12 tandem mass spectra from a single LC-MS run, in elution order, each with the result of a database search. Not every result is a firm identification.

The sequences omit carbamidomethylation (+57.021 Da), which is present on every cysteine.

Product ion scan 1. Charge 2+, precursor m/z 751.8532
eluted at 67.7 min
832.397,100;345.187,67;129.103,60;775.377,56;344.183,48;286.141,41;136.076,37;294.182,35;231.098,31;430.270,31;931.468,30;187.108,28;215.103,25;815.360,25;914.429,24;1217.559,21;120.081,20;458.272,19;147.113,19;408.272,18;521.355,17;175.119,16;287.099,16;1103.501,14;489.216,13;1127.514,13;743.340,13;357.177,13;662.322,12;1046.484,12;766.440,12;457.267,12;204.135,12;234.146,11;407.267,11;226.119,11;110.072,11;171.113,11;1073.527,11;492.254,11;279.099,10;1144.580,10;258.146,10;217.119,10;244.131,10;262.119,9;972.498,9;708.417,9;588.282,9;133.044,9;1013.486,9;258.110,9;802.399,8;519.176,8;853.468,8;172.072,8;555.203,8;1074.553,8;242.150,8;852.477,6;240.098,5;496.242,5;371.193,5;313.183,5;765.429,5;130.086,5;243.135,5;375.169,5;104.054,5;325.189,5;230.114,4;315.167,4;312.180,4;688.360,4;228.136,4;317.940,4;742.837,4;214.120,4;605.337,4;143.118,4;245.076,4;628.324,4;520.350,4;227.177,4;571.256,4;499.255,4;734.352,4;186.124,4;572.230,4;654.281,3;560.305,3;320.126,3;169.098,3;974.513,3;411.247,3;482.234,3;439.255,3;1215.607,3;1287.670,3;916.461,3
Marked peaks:
M immonium: 104.054
F immonium: 120.081
y1-H2O: 129.103
y1-NH3: 130.086
Y immonium: 136.076
y1: 147.113
y2-H2O: 186.124
y2-NH3: 187.108
y2: 204.135
y3-H2O: 315.167
internal GFD: 320.126
b6²⁺: 344.183
b3: 375.169
b4: 489.216
y4: 496.242
b5-NH3: 571.256
b5: 588.282
y11²⁺: 628.324
prec-NH3²⁺: 742.837
prec-NH3²⁺ iso1: 743.340
y7: 815.360
y8: 914.429
y9: 1013.486
Top hit: MDKNVVGFDYEGK isolated at M+1
ID confidence: 0.90

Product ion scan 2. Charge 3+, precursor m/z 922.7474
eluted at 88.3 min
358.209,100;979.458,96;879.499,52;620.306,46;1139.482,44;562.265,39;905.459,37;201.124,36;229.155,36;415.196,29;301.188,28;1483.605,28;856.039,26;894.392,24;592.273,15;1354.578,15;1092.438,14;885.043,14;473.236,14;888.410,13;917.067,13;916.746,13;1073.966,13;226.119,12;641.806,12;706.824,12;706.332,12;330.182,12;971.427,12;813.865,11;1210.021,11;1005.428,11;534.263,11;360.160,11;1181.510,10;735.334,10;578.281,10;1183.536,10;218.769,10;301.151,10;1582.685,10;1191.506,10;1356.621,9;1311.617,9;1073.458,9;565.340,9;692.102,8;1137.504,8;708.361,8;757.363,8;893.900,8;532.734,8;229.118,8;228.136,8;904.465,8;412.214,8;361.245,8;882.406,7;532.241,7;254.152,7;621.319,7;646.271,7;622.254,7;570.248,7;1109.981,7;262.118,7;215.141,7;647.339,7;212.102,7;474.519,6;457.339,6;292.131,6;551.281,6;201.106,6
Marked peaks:
b2: 201.124
internal GPG: 212.102
internal VE: 229.118
internal SFG: 292.131
y3: 301.188
b3-H2O: 330.182
y4: 358.209
internal PFD: 360.160
y5: 473.236
y10²⁺: 570.248
b12²⁺: 592.273
b7: 620.306
internal PFDFD: 622.254
b13²⁺: 641.806
b14²⁺: 706.332
y7: 735.334
b8: 757.363
b16²⁺: 813.865
y8: 882.406
b9: 888.410
b17²⁺: 893.900
prec-NH3³⁺: 916.746
y9: 979.458
b20²⁺: 1073.458
b20²⁺ iso1: 1073.966
y21²⁺: 1137.504
y10: 1139.482
b12: 1183.536
y12: 1354.578
y13: 1483.605
y14: 1582.685
Top hit: ISFGSGAHMGTHVESQCPFDFDGPGK isolated at M+1
ID confidence: 0.99

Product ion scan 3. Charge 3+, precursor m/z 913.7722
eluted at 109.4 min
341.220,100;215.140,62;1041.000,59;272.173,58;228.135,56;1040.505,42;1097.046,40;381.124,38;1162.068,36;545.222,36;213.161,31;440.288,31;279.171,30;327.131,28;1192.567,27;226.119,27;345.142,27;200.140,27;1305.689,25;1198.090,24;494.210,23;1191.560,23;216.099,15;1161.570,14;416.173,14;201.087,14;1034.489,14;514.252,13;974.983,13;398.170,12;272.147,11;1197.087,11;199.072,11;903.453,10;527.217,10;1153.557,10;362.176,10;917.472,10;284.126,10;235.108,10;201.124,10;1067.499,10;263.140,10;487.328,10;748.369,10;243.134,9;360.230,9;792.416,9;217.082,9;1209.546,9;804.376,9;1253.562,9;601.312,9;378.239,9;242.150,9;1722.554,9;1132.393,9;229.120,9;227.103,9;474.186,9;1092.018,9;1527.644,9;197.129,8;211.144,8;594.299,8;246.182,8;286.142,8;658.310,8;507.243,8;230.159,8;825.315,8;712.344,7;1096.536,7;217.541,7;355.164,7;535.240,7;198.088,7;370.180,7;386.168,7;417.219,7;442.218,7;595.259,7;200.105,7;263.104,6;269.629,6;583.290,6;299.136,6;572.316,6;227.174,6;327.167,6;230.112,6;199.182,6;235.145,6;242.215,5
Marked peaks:
b3-H2O: 198.088
b3: 216.099
y2: 246.182
internal GDI: 286.142
b4-H2O: 327.131
internal IQV: 341.220
b4: 345.142
b5-H2O: 398.170
y4: 487.328
b6-H2O: 527.217
b6: 545.222
b7: 658.310
y16²⁺: 917.472
y17²⁺: 974.983
y18²⁺: 1040.505
y18²⁺ iso1: 1041.000
y19²⁺: 1097.046
y20²⁺: 1161.570
y20²⁺ iso1: 1162.068
y21²⁺: 1197.087
Top hit: AGSEAEIMDAFNAWDKEGRGDIQVK isolated at M+2
ID confidence: 0.90

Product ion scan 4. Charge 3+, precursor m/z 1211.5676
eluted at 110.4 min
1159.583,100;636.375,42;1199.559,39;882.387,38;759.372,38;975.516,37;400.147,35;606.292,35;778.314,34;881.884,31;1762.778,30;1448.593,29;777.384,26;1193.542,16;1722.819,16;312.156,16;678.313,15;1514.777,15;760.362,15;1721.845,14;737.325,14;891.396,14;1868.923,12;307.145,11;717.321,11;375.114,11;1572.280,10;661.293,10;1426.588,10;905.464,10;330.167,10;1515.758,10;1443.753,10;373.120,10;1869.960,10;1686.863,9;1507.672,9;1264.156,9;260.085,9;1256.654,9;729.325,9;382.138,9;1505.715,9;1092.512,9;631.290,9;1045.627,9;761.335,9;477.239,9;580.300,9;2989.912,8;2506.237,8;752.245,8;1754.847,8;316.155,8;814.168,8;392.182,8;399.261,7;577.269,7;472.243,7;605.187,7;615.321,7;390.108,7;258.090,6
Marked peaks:
y2: 307.145
internal PVD: 312.156
internal PCD: 373.120
b3: 390.108
y11²⁺: 580.300
y5: 606.292
internal PKPVDV: 636.375
y6-NH3: 717.321
y16²⁺: 881.884
y16²⁺ iso1: 882.387
y11: 1159.583
y22²⁺: 1199.559
y28-NH3²⁺: 1505.715
y16: 1762.778
b17: 1868.923
Top hit: NDCTLSDNSLLPKPVDVPCDCAPGTGLQGLECK isolated at M+2
ID confidence: 0.60

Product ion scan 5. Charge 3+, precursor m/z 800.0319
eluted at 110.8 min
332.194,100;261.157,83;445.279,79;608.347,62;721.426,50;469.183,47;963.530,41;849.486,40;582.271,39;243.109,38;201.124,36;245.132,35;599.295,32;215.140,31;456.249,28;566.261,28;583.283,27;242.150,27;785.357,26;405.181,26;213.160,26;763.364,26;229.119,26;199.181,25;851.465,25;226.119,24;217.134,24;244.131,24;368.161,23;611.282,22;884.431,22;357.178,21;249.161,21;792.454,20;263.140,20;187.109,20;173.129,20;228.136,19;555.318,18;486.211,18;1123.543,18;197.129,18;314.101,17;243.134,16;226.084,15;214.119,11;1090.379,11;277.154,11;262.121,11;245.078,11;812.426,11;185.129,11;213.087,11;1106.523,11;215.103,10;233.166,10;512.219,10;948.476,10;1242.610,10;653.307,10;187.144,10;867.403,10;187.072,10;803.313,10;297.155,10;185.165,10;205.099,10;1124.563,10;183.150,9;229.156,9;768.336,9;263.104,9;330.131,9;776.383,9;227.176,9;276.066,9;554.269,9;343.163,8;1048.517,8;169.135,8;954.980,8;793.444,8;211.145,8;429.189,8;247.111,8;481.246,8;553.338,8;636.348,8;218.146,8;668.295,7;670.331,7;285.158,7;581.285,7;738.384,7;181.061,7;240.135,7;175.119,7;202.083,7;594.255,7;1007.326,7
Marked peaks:
internal IA: 185.129
internal AD: 187.072
internal DV-CO: 187.109
internal DV: 215.103
b2-NH3: 226.084
internal GIA: 242.150
b2: 243.109
y2-NH3: 244.131
internal LY-CO: 249.161
y2: 261.157
internal DC: 276.066
internal LY: 277.154
internal DVD: 330.131
y3: 332.194
internal GIAD: 357.178
b3: 429.189
y4: 445.279
b4-NH3: 469.183
b4: 486.211
b5-H2O: 581.285
b5-NH3: 582.271
b5: 599.295
y5: 608.347
b6-NH3: 653.307
b6: 670.331
y6: 721.426
b7-NH3: 768.336
b7: 785.357
y8: 849.486
b8-NH3: 867.403
b8: 884.431
y9: 963.530
y10-NH3: 1106.523
Top hit: QNWGIADVDDCCNGALYLANK isolated at M+1
ID confidence: 0.99

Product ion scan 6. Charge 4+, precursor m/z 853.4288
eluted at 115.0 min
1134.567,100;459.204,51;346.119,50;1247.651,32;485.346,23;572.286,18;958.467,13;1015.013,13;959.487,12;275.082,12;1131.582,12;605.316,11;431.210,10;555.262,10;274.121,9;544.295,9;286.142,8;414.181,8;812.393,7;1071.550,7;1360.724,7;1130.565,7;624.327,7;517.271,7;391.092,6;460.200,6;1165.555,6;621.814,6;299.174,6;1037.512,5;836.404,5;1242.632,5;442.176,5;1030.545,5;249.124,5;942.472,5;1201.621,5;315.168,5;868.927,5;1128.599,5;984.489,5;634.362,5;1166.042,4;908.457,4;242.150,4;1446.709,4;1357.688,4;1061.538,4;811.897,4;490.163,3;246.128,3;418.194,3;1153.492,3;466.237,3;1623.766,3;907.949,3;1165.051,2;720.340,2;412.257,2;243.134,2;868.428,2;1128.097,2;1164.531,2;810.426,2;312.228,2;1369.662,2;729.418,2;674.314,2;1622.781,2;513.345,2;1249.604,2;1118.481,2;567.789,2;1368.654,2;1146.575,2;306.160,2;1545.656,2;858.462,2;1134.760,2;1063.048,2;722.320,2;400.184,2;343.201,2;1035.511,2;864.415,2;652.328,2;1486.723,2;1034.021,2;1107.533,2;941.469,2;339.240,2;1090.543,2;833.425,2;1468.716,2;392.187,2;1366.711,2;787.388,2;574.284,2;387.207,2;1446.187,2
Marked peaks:
b3-H2O: 286.142
internal TNV: 315.168
internal PLK: 339.240
internal CDD: 391.092
b4-H2O: 400.184
b4: 418.194
y4: 485.346
internal VCDD: 490.163
b5: 517.271
y11²⁺: 621.814
y6: 729.418
y7: 858.462
y15²⁺: 864.415
y16²⁺: 907.949
y16²⁺ iso1: 908.457
y8-NH3: 942.472
y17²⁺: 958.467
y18²⁺: 1015.013
y9: 1030.545
y27³⁺: 1035.511
y19-NH3²⁺: 1063.048
y19²⁺: 1071.550
y20²⁺: 1128.097
y20²⁺ iso1: 1128.599
b10: 1153.492
y21²⁺: 1201.621
y11: 1242.632
y24-NH3²⁺: 1357.688
y25²⁺: 1446.187
y26-H2O²⁺: 1486.723
b29-NH3²⁺: 1622.781
Top hit: TTTNVCDDVFLILTSNKENPDATEEDPLKK isolated at M+3
ID confidence: 0.99

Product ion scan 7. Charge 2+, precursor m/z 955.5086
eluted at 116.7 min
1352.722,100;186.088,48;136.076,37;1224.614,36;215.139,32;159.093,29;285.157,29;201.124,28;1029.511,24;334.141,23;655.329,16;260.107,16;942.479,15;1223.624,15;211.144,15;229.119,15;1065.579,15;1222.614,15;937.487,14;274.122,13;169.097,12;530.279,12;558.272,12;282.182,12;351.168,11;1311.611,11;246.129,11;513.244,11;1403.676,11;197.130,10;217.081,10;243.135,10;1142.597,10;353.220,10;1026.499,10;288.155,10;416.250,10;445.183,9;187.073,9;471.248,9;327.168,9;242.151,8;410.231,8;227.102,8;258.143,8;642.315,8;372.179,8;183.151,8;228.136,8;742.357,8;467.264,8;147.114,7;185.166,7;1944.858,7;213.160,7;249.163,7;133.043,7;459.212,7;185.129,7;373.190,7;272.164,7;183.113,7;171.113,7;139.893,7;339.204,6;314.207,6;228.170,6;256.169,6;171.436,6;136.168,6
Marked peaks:
C(cam) immonium: 133.043
W immonium: 159.093
b2: 186.088
b3: 285.157
y3: 288.155
internal IIS: 314.207
internal VCL: 373.190
y4: 416.250
b4: 445.183
a5: 530.279
b5: 558.272
b6: 655.329
y8: 942.479
y9: 1029.511
b10: 1065.579
y10: 1142.597
y12: 1352.722
Top hit: GQVCLPIISPENWKPAT
ID confidence: 0.99

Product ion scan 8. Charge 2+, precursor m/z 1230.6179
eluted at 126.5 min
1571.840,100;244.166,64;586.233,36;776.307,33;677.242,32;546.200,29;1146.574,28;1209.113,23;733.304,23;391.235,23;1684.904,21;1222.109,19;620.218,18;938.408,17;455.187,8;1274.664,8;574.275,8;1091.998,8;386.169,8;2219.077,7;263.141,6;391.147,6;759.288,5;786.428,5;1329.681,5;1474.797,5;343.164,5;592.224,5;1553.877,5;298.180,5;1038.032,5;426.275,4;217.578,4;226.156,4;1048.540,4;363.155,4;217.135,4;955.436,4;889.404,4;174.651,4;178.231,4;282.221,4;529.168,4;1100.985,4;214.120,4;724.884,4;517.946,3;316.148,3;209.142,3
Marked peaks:
b2: 214.120
y2-H2O: 226.156
y2: 244.166
internal IPS: 298.180
b4: 386.169
internal CMV: 391.147
y3: 391.235
internal PSIK: 426.275
b5: 546.200
b6: 677.242
b7: 776.307
y14²⁺: 786.428
b8: 889.404
y18²⁺: 1038.032
y10: 1146.574
prec-NH3²⁺: 1222.109
y11: 1274.664
y13: 1474.797
y14: 1571.840
y15: 1684.904
Top hit: [+43.0058]-LGGDCMVIPSIKPEEEGTIFPK
ID confidence: 0.80

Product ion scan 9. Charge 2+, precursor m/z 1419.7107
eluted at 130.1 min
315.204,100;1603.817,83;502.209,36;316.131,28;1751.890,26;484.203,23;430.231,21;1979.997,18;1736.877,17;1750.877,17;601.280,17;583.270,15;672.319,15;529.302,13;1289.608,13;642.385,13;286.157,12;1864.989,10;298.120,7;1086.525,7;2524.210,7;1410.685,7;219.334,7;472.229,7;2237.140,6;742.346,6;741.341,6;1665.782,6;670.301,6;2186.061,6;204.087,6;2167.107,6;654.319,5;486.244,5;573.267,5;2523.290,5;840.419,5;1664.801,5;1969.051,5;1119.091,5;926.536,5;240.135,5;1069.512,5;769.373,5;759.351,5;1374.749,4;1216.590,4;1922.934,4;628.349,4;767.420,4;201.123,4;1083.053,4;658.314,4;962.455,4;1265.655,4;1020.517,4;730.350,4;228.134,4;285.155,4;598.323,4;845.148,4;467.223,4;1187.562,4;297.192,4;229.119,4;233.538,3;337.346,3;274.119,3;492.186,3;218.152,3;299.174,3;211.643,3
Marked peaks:
y2-NH3: 201.123
y2: 218.152
internal DL: 229.119
internal ANV: 285.155
internal WV: 286.157
y3-H2O: 297.192
b2-H2O: 298.120
y3: 315.204
b2: 316.131
y4: 430.231
b3-H2O: 484.203
b3: 502.209
y5: 529.302
b4-H2O: 583.270
b4: 601.280
y6: 642.385
b5: 672.319
b6-H2O: 741.341
b6-H2O iso1: 742.346
b6: 759.351
y9: 926.536
y20²⁺: 1083.053
b9: 1086.525
y15: 1603.817
y16: 1750.877
y16 iso1: 1751.890
Top hit: EWWVASVDLFPNEEAHANVIVDPAK isolated at M+2
ID confidence: 0.99

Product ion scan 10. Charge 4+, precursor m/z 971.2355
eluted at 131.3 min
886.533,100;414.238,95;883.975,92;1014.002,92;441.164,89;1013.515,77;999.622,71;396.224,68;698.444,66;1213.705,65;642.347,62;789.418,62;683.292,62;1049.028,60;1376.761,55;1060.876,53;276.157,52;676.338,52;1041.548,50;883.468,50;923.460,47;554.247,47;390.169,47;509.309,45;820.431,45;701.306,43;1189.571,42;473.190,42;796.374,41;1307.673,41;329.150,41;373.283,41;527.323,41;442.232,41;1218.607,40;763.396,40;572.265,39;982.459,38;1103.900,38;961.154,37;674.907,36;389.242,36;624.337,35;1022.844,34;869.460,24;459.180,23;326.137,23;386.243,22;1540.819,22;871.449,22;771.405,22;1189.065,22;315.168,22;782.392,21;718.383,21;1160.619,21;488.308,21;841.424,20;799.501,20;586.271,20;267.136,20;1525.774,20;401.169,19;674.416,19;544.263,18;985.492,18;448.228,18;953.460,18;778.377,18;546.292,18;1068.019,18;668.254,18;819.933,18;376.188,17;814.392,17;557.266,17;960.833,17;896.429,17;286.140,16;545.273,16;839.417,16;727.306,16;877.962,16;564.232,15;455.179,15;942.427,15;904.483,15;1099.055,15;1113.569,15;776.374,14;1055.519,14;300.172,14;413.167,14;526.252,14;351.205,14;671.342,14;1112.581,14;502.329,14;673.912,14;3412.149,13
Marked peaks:
y2: 276.157
internal DIG: 286.140
internal ADK: 315.168
b3-H2O: 326.137
y3: 389.242
b4-H2O: 441.164
b4: 459.180
internal DDLE: 473.190
y4: 502.329
a5: 544.263
b5-H2O: 554.247
b5: 572.265
y18³⁺: 676.338
b6-H2O: 683.292
b6: 701.306
y13²⁺: 763.396
b7-H2O: 796.374
b7: 814.392
y14²⁺: 819.933
y14²⁺ iso1: 820.431
y7: 904.483
y25³⁺: 923.460
y26³⁺: 961.154
b8-H2O: 982.459
y17²⁺: 985.492
y18²⁺: 1014.002
y8: 1041.548
b19-H2O²⁺: 1055.519
y28³⁺: 1060.876
y20²⁺: 1099.055
y29³⁺: 1103.900
y9: 1112.581
b9: 1113.569
y22-H2O²⁺: 1218.607
y13: 1525.774
Top hit: EVDDLELWIADKEQVAGSQ[+0.9840]DIGQDLAHCELLIEK isolated at M+1
ID confidence: 0.60
Competing matches: EVDDLELWIADKEQVAGSQDIGQDLAHCELLIEK isolated at M+2, probability 0.25
A deamidated peptide is hard to tell from a heavier isotope of the unmodified one.

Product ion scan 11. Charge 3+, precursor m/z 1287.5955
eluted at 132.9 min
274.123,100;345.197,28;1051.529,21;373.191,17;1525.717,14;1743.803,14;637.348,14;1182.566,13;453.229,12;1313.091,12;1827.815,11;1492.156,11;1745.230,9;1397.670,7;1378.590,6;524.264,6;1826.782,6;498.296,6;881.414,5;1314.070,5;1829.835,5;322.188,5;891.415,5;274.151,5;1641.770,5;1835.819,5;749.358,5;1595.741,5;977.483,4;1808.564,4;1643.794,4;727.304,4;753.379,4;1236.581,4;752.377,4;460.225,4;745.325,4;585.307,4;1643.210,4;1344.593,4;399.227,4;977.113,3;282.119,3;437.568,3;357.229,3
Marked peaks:
b3: 274.123
internal GSH: 282.119
y2: 322.188
a4: 345.197
b4: 373.191
y3: 453.229
b5: 460.225
y4: 524.264
y5: 637.348
b8-H2O: 745.325
b15-H2O²⁺: 749.358
y6: 752.377
y6 iso1: 753.379
y7: 881.414
y8-NH3: 977.483
y9: 1051.529
y10: 1182.566
y12: 1397.670
y14: 1525.717
y17: 1826.782
Top hit: MAAVSDSTINIMGSHVGCSIGEDGASQMGLEDLAMFR isolated at M+3
ID confidence: 0.70
Competing matches: MAAVSDSTIN[+0.9840]IMGSHVGCSIGEDGASQMGLEDLAMFR isolated at M+2, probability 0.15
A deamidated peptide is hard to tell from a heavier isotope of the unmodified one.

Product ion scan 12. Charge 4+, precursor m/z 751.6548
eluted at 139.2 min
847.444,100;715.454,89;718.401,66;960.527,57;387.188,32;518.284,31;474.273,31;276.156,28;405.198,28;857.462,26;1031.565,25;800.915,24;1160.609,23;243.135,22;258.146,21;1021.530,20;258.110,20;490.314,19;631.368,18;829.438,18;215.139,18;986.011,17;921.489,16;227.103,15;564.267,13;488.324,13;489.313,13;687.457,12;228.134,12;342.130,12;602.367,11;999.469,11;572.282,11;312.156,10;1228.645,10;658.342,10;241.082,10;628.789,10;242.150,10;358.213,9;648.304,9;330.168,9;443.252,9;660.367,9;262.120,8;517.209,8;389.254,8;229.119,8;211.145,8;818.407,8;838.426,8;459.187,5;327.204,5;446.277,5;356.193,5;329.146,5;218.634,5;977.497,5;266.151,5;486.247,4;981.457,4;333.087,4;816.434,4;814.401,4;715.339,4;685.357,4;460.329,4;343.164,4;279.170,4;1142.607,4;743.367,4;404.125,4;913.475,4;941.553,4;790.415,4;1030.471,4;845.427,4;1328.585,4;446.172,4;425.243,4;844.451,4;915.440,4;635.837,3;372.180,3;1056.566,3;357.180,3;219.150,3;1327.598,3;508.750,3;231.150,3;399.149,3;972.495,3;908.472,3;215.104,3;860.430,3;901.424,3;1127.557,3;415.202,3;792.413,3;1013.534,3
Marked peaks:
internal LP: 211.145
internal IE-CO: 215.139
internal PE: 227.103
internal GGL: 228.134
internal DI: 229.119
internal IQ: 242.150
internal IE: 243.135
internal QE: 258.110
y2-H2O: 258.146
y2: 276.156
internal IES-H2O: 312.156
internal VGGL: 327.204
internal QEA: 329.146
internal IES: 330.168
internal PED: 342.130
internal DIQ: 357.180
internal LEE: 372.180
y3-H2O: 387.188
b3: 389.254
y3: 405.198
internal IESL: 443.252
a4: 460.329
b4: 488.324
y4: 518.284
b6: 602.367
y5: 631.368
y11-H2O²⁺: 635.837
a7: 687.457
b7: 715.454
y6: 718.401
b15-NH3²⁺: 792.413
b15²⁺: 800.915
y14-H2O²⁺: 814.401
y7-H2O: 829.438
y7: 847.444
b16²⁺: 857.462
b17²⁺: 921.489
b9: 941.553
y8: 960.527
b18-NH3²⁺: 977.497
b18²⁺: 986.011
b19²⁺: 1021.530
y9: 1031.565
b10: 1056.566
b21²⁺: 1142.607
y10: 1160.609
Top hit: KIFVGGLPEDATKEDIQEAIESLLEEK isolated at M+2
ID confidence: 0.99

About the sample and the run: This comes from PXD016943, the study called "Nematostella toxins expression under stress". In terms of species, the sample is from Nematostella vectensis. The study asks how abiotic stress affects venom (toxin) production in the sea anemone Nematostella vectensis from populations along a latitudinal cline. For proteomics, female polyps from a Massachusetts and a North Carolina population were exposed to a combined stress (heat, salinity, UV) or kept at control conditions, and their proteomes were compared by label-free quantification, with control and stress samples run in pairs and technical triplicates. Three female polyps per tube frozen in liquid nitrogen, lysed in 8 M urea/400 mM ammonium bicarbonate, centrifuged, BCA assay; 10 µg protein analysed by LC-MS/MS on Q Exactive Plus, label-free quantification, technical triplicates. Digestion of the proteins employed trypsin. How were the ions fragmented? By HCD.